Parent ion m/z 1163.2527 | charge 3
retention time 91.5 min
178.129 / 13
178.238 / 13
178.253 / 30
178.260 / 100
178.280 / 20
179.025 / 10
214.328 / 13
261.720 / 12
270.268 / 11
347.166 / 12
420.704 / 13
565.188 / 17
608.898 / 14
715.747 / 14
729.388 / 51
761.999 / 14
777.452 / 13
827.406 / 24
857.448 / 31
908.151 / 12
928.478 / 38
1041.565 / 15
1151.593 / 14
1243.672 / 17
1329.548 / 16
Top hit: VLLPIQDQEDPEEFYVLSETTLAQPQSLER
Match confidence: tentative
Precursor neutral mass: 3486.736 Da
Assignments:
178.129 / 13 <unknown>
178.238 / 13 <unknown>
178.253 / 30 <unknown>
178.260 / 100 <unknown>
178.280 / 20 <unknown>
179.025 / 10 <unknown>
214.328 / 13 <unknown>
261.720 / 12 <unknown>
270.268 / 11 <unknown>
347.166 / 12 <unknown>
420.704 / 13 <unknown>
565.188 / 17 <unknown>
608.898 / 14 <unknown>
715.747 / 14 <unknown>
729.388 / 51 <y6>
761.999 / 14 <unknown>
777.452 / 13 <unknown>
827.406 / 24 <unknown>
857.448 / 31 <y7>
908.151 / 12 <unknown>
928.478 / 38 <y8>
1041.565 / 15 <y9>
1151.593 / 14 <b10>
1243.672 / 17 <y11>
1329.548 / 16 <unknown>

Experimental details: Protease for the digest: trypsin. Fragment spectra were generated by HCD and measured on Orbitrap Fusion Lumos.